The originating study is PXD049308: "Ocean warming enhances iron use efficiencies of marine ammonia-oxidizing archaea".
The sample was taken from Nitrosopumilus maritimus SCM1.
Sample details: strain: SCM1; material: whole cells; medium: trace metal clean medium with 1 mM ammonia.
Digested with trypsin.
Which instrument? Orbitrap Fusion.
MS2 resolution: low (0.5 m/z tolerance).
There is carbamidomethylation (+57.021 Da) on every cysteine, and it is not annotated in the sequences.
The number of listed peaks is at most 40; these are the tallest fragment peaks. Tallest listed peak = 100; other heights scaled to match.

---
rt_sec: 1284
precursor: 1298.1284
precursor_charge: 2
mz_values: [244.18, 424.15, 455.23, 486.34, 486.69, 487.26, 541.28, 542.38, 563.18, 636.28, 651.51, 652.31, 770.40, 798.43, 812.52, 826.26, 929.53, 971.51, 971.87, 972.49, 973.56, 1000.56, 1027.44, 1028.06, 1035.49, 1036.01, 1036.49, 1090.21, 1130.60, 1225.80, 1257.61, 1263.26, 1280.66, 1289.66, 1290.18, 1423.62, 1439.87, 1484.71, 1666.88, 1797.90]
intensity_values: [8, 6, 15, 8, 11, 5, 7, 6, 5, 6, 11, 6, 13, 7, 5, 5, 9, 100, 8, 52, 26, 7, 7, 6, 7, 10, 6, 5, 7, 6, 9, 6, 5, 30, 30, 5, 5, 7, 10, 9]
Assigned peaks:
244.18: y2
455.23: y4
542.38: y5
770.40: y7
1666.88: y15
1797.90: y16
651.51: b6
798.43: b7
929.53: b8
1000.56: b9
1257.61: b11
1484.71: b13
1027.44: b18^2
486.34: a5
First choice: VNVSNHFMAEQINNQVNNSPNPK
ID confidence: 0.99
Modified residues: none
Calculated mass: 2594.2296 Da
Error: +4.9 ppm
Bonds covered: 10 of 22
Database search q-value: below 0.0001
Protein match: MIP18 family-like domain-containing protein (Nmar_0262, A9A330)
Organism: Nitrosopumilus maritimus
Precursor neutral mass: 2594.242 Da